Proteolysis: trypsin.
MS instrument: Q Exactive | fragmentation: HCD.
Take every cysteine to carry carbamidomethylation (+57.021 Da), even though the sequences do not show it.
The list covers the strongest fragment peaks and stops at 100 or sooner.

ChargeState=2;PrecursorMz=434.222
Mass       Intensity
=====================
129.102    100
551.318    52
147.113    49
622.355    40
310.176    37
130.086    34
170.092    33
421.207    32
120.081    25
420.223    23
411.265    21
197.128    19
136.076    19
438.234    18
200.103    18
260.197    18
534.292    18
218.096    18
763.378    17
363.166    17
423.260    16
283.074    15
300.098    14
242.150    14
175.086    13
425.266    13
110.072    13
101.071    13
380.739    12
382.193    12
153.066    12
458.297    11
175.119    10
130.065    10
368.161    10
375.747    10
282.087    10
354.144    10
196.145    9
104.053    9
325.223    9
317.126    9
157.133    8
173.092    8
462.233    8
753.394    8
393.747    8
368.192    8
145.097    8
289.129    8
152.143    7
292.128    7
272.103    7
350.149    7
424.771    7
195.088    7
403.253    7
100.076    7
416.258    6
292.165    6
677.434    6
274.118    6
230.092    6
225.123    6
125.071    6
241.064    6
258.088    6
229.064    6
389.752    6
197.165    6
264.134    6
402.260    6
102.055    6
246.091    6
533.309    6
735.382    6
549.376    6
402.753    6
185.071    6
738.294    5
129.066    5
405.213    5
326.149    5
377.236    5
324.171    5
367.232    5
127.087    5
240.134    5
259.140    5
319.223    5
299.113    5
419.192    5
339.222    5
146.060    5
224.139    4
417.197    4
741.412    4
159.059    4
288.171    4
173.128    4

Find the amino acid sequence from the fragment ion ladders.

Neutral mass 866.429 Da (precursor m/z 434.222, 2+).

y series from the C-terminal end, starting value H2O + H+ (19.018):
y1 147.113: +128.095 = K
y2 260.197: +113.084 = L/I
y3 423.260: +163.063 = Y
y4 551.318: +128.058 = Q
y5 622.355: +71.037 = A
y6 753.394: +131.039 = M
MH+ minus the last y ion: 114.04 = N

Beginning at a proton (1.007), read the b ions from the N-terminus:
b2 246.091: +245.084 = possibly M + N (order not shown)
b3 317.126: +71.035 = A

Matched to NMAQYLK, 866.432 Da calc. Caveat: nothing in these steps tells L from I.

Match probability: 99%
Fragment matches: immonium Q 101.071 | immonium M 104.053 | y1-H2O 129.102 | y1-NH3 130.086 | immonium Y 136.076 | y1 147.113 | a2 218.096 | b2-NH3 229.064 | b2 246.091 | y2 260.197 | a3 289.129 | b3-H2O 299.113 | b3-NH3 300.098 | b3 317.126 | AQY internal 363.166 | QYL internal 405.213 | y3 423.260 | y4-H2O 533.309 | y4-NH3 534.292 | y4 551.318 | y5 622.355 | y6 753.394